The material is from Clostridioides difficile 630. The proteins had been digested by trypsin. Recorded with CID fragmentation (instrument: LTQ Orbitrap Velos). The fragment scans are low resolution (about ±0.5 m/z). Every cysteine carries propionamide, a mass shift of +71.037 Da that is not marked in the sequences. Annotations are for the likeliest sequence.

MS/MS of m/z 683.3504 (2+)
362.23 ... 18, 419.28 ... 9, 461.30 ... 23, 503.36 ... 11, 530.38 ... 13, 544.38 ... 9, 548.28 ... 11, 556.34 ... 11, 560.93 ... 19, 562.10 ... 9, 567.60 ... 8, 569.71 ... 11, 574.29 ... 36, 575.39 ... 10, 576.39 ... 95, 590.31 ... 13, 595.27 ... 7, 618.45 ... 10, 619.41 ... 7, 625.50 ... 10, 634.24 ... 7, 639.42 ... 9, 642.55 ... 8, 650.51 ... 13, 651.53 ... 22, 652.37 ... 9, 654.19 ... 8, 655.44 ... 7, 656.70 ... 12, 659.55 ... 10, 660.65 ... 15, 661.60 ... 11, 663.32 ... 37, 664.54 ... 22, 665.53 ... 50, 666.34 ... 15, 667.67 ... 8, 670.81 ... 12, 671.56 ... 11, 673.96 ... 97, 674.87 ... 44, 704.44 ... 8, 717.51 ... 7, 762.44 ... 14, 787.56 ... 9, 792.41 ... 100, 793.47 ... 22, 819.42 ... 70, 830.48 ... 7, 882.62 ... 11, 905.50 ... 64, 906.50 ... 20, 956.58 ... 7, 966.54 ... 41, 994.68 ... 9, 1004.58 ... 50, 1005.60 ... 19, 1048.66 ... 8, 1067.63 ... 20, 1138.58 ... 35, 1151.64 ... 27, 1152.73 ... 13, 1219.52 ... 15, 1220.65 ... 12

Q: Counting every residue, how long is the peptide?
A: Length: 12 residues.

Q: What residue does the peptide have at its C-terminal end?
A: Lysine, i.e. K.

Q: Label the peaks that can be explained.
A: {"y4+": 503.36, "y5+ +S": 590.31, "y7+ +DS": 792.41, "y8+ +I": 905.50, "y9+ +V": 1004.58, "y10+ +M[Oxidation]": 1151.64, "y10++": 576.39, "b3+ +TLM[Oxidation]": 362.23, "b4+ +V": 461.30, "b5+ +I": 574.29, "b11+": 1219.52, "b5-H2O+": 556.34, "p-H2O++": 673.96, "b5+ M+1": 575.39, "y7+ M+1": 793.47, "y8+ M+1": 906.50, "y9+ M+1": 1005.60, "y10+ M+1": 1152.73, "b11+ M+1": 1220.65}

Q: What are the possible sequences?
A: TLM[Oxidation]VIDSSDQLK (99%)

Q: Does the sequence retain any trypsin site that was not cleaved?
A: Missed cleavages: none.

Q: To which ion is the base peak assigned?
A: m/z 792.41 is labelled y7+, which refers to the last 7 residues (DSSDQLK), charge 1+.